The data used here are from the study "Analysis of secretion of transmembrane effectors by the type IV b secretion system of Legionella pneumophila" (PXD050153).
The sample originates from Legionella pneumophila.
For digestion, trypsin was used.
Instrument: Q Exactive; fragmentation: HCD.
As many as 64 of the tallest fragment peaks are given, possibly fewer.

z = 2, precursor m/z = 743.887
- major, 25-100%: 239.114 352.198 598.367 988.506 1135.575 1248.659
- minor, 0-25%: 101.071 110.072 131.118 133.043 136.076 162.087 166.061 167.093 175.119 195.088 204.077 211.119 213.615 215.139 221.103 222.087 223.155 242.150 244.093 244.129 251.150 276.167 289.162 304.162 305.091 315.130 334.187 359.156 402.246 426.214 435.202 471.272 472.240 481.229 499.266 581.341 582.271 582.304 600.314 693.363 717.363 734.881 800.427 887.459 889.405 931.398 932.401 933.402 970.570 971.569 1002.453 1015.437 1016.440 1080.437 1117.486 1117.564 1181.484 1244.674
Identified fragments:
  175.119 y1 +R
  289.162 y2 +N
  402.246 y3 +I
  598.367 y5 +PV
  800.427 y7 +SD
  887.459 y8 +S
  988.506 y9 +T
  1135.575 y10 +F
  1248.659 y11 +L
  693.363 y12^2 +H
  239.114 b2 +TH
  352.198 b3 +L
  499.266 b4 +F
  600.314 b5 +T
  889.405 b8 +SSD
  581.341 y5-NH3
  1117.564 y10-H2O
  221.103 b2-H2O
  334.187 b3-H2O
  582.304 b5-H2O
  211.119 a2
  471.272 a4
  734.881 precursor-H2O^2
  223.155 HL-CO internal
  251.150 HL internal
  110.072 H immonium
Possible sequences:
* THLFTSSDPVINR	99%
PTMs: none | Calculated mass: 1485.7576 Da | Explained intensity: 74% | Cleavages seen: 10 of 12 | Measured neutral mass: 1485.759 Da | Cleavage: one end was not made by the enzyme | Order not shown by the fragments: S7-D8, P9-V10